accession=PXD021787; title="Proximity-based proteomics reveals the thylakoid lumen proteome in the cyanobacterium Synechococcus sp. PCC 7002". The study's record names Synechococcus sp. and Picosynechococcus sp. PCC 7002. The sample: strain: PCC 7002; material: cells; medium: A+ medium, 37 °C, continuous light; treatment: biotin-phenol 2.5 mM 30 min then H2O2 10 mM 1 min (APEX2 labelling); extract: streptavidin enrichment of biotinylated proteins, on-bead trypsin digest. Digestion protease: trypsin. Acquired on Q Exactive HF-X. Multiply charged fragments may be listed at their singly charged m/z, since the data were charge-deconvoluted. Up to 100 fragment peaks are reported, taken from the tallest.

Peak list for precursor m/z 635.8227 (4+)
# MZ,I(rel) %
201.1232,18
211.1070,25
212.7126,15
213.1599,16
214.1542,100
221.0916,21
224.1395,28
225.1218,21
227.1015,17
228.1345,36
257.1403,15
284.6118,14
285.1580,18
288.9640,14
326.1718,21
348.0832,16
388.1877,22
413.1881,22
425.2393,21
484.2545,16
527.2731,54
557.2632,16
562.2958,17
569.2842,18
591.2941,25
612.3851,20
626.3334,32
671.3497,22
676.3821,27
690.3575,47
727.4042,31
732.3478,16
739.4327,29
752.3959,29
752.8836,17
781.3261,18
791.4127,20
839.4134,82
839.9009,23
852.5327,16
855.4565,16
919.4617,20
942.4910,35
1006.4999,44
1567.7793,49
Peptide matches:
* QLYGVQFHPEVVHSQDGM[Oxidation]ALIR, 90%
PTMs: oxidation on M18
Formula: C113H174N32O33S
Matched intensity: 43%
Precursor neutral mass: 2539.262 Da
Explained peaks:
214.1542  a2
224.1395  b2-H2O
225.1218  b2-NH3
285.1580  GVQ internal
326.1718  PEV internal
388.1877  b3-NH3
425.2393  PEVV internal
562.2958  PEVVH internal
591.2941  b10-H2O 2+
612.3851  y6-CH4SO
671.3497  y12 2+
676.3821  y6
690.3575  b12-H2O 2+
791.4127  y7
919.4617  y8
1006.4999  y9
1567.7793  y14